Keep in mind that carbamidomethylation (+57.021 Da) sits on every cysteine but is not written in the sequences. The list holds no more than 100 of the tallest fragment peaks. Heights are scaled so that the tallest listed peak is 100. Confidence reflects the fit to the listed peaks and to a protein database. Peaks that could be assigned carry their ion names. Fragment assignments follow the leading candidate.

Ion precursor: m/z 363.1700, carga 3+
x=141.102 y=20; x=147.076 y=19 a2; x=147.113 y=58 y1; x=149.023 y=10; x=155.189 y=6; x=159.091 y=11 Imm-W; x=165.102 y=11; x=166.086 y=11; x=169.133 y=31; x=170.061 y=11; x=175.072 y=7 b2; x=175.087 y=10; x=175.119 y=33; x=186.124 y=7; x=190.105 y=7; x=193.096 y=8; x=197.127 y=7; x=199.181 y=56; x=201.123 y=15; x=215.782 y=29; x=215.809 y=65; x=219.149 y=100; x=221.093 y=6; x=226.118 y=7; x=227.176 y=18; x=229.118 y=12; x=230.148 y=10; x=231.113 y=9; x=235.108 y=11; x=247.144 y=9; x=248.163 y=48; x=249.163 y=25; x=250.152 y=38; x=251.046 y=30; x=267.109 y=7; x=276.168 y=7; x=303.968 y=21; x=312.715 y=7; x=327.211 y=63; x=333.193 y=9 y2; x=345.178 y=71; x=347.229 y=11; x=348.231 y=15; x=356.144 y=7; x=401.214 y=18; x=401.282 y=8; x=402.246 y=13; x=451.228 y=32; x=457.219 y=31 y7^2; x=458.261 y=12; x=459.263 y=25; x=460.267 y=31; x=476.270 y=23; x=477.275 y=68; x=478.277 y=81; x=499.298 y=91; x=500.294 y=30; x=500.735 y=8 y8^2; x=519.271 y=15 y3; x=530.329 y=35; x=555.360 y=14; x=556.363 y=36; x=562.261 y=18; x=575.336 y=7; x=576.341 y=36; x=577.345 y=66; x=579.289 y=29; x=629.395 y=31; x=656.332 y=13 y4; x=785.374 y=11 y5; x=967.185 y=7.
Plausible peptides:
1) SSGAEHWWK - 90%
Modified residues: none
Calculated monoisotopic mass: 1086.4883 Da
Precursor error: -0.1 ppm
Matched intensity: 10%
Bond coverage: 7 of 8
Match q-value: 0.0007
Protein match: Importin 9 (IPO9, G5E567)
Residues: 436-444
Protein's organism: Bos taurus
Order not shown by the fragments: G3-A4

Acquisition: Species: Bos taurus. Sample details: material: testes parenchyma. The proteins were cleaved with trypsin. The instrument was Q Exactive, and the fragmentation method was HCD.